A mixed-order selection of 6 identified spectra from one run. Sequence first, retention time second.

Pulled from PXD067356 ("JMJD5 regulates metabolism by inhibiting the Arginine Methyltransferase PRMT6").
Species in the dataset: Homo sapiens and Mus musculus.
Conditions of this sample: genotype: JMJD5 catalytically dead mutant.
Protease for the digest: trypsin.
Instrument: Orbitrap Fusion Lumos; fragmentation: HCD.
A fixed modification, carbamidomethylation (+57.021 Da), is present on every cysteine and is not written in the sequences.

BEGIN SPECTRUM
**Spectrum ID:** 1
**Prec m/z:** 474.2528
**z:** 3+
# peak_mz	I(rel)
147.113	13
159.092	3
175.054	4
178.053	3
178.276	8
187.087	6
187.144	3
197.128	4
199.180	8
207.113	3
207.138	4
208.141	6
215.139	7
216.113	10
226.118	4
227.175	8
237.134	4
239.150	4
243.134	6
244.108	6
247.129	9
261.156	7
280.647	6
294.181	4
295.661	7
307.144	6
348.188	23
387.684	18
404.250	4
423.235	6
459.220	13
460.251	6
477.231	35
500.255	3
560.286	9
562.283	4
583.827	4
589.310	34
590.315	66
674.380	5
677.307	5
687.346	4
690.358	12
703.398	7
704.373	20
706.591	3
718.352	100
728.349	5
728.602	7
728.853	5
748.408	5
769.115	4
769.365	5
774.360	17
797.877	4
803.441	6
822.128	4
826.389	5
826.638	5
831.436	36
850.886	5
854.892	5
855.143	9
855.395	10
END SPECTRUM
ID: VRFADEILESNK - 99%
Fragment annotation: y1+ = 147.113; y2+ = 261.156; y3+ = 348.188; y4+ = 477.231; y5+ = 590.315; y5++ = 295.661; y6+ = 703.398; b5+ = 589.310; b6+ = 718.352; b7+ = 831.436; y4-H2O+ = 459.220; b2-NH3+ = 239.150; a6+ = 690.358; a7+ = 803.441; internal IL-CO = 199.180; internal EI-CO = 215.139; internal IL = 227.175; internal EI = 243.134
Elution time: 33.7 minutes

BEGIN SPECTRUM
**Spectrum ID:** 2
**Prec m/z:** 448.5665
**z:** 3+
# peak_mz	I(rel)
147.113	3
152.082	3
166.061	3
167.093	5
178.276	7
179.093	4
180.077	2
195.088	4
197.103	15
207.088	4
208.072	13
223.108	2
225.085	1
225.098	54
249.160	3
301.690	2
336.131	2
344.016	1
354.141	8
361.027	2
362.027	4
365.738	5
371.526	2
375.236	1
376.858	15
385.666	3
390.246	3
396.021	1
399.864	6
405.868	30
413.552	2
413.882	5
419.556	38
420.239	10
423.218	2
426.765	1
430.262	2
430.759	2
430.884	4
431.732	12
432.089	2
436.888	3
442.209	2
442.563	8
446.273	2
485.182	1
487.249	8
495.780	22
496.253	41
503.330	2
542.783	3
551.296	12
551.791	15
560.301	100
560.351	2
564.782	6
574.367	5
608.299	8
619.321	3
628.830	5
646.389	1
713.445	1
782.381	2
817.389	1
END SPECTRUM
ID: SHEMERALSRK - 99%
Fragment annotation: y1+ = 147.113; y3+ = 390.246; y4+ = 503.330; y5+ = 574.367; y6++ = 365.738; y7++ = 430.262; y8++ = 495.780; y9++ = 560.301; y10++ = 628.830; y10+++ = 419.556; b2+ = 225.098; b3+ = 354.141; b4+ = 485.182; b6++ = 385.666; y6-NH3+ = 713.445; y9-H2O++ = 551.296; y9-NH3++ = 551.791; b2-H2O+ = 207.088; b3-H2O+ = 336.131; a2+ = 197.103; p-H2O+++ = 442.563
Elution time: 15.6 minutes

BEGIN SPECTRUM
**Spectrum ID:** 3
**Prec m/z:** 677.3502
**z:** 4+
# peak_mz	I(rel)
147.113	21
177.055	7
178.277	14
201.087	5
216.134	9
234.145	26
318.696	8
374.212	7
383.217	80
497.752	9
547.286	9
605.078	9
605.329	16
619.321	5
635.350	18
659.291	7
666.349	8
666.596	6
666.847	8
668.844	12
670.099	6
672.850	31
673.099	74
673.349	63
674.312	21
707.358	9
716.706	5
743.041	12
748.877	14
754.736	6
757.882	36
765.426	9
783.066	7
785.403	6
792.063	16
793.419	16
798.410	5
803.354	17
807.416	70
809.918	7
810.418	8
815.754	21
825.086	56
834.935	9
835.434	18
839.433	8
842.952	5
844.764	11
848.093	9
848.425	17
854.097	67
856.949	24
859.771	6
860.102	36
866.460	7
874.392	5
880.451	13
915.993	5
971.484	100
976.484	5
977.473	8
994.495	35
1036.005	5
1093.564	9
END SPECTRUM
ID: SSDRLDEAAQRLATVVNDERFVSK - 99%
Fragment annotation: y1+ = 147.113; y2+ = 234.145; y5++ = 318.696; y6+ = 765.426; y6++ = 383.217; y7+ = 880.451; y8+ = 994.495; y8++ = 497.752; y9+ = 1093.564; y9++ = 547.286; y17+++ = 635.350; y19+++ = 716.706; y21++++ = 605.078; b6+ = 674.312; b7+ = 803.354; b8+ = 874.392; b13++ = 707.358; b14++ = 757.882; b15++ = 807.416; b16++ = 856.949; b18++ = 971.484; b19++ = 1036.005; b20+++ = 743.041; b21+++ = 792.063; b22+++ = 825.086; b23+++ = 854.097; y2-H2O+ = 216.134; y6-H2O++ = 374.212; y8-H2O+ = 976.484; y8-NH3+ = 977.473; b14-H2O++ = 748.877; b15-H2O++ = 798.410; p-H2O++++ = 672.850; p-NH3++++ = 673.099; internal EA = 201.087; y21++++ isotope = 605.329; p-NH3++++ isotope = 673.349
Elution time: 42.5 minutes

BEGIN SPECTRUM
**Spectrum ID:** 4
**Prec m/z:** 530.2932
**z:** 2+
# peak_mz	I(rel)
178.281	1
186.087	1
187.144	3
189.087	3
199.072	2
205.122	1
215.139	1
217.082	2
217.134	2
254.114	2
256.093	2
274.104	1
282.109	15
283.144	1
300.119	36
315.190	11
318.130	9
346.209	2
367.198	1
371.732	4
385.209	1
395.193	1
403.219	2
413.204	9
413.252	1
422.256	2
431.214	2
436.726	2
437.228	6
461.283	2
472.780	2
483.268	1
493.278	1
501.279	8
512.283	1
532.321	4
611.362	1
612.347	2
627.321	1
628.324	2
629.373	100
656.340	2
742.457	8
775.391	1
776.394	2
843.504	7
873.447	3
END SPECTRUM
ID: DTTLPASARK - 99%
Fragment annotation: y4+ = 461.283; y5+ = 532.321; y6+ = 629.373; y6++ = 315.190; y7+ = 742.457; y7++ = 371.732; y8+ = 843.504; y8++ = 422.256; y9++ = 472.780; b2+ = 217.082; b3+ = 318.130; b4+ = 431.214; y6-H2O+ = 611.362; y6-NH3+ = 612.347; y8-H2O++ = 413.252; b2-H2O+ = 199.072; b3-H2O+ = 300.119; b4-H2O+ = 413.204; a2+ = 189.087; a4+ = 403.219; internal TL-CO = 187.144; internal TL = 215.139; internal PASAR = 483.268
Elution time: 17.2 minutes

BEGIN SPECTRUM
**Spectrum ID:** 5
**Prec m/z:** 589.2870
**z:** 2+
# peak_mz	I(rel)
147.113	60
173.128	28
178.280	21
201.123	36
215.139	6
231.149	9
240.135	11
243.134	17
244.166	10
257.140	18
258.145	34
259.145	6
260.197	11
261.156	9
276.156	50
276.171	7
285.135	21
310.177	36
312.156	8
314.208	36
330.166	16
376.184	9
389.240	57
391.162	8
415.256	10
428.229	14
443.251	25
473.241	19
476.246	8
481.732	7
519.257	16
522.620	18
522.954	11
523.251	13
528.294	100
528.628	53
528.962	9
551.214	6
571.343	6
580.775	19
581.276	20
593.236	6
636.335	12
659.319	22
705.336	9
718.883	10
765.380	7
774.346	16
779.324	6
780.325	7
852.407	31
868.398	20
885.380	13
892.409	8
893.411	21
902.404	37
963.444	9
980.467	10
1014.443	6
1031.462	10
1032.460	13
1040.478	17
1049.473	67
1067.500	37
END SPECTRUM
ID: KFQDWYYK - 99%
Fragment annotation: y1+ = 147.113; y2+ = 310.177; y3+ = 473.241; y4+ = 659.319; y4++ = 330.166; y5+ = 774.346; y6+ = 902.404; y7+ = 1049.473; b2+ = 276.171; b4+ = 519.257; b5+ = 705.336; b6+ = 868.398; b7+ = 1031.462; y6-NH3+ = 885.380; b2-NH3+ = 259.145; b7-NH3+ = 1014.443; p-NH3++ = 580.775; internal FQD = 391.162; internal QDWY = 593.236; p-NH3++ isotope = 581.276; b7+ isotope = 1032.460
Elution time: 29.5 minutes

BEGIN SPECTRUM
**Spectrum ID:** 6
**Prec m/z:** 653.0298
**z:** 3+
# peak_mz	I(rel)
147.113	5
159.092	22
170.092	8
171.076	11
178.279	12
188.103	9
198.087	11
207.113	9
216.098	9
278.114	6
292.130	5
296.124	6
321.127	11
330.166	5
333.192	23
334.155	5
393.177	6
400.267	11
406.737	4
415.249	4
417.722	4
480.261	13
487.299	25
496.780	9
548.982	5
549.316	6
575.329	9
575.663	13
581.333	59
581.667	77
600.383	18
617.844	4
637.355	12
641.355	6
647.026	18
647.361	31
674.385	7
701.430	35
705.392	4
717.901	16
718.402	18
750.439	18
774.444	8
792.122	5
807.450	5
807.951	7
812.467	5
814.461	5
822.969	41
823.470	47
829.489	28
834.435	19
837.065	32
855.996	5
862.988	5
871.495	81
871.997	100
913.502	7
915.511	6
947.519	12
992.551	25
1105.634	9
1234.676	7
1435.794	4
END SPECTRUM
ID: QSPPLSLEIYQTLSPRK - 99%
Fragment annotation: y1+ = 147.113; y3+ = 400.267; y4+ = 487.299; y5+ = 600.383; y6+ = 701.430; y7+ = 829.489; y7++ = 415.249; y8+ = 992.551; y8++ = 496.780; y9+ = 1105.634; y10+ = 1234.676; y10++ = 617.844; y11++ = 674.385; y12++ = 717.901; y13++ = 774.444; y14++ = 822.969; y14+++ = 548.982; y15++ = 871.495; y15+++ = 581.333; b2+ = 216.098; y7-NH3+ = 812.467; y7-NH3++ = 406.737; y14-NH3++ = 814.461; y15-NH3++ = 862.988; b2-H2O+ = 198.087; b3-NH3+ = 296.124; b4-NH3+ = 393.177; b7-H2O+ = 705.392; b8-H2O+ = 834.435; b9-H2O+ = 947.519; a2+ = 188.103; p-H2O+++ = 647.026; p-NH3+++ = 647.361; internal YQ = 292.130; internal SLE = 330.166; internal PPLSLE = 637.355; y14+++ isotope = 549.316; y15+++ isotope = 581.667; y12++ isotope = 718.402; y14++ isotope = 823.470; y15++ isotope = 871.997
Elution time: 43.5 minutes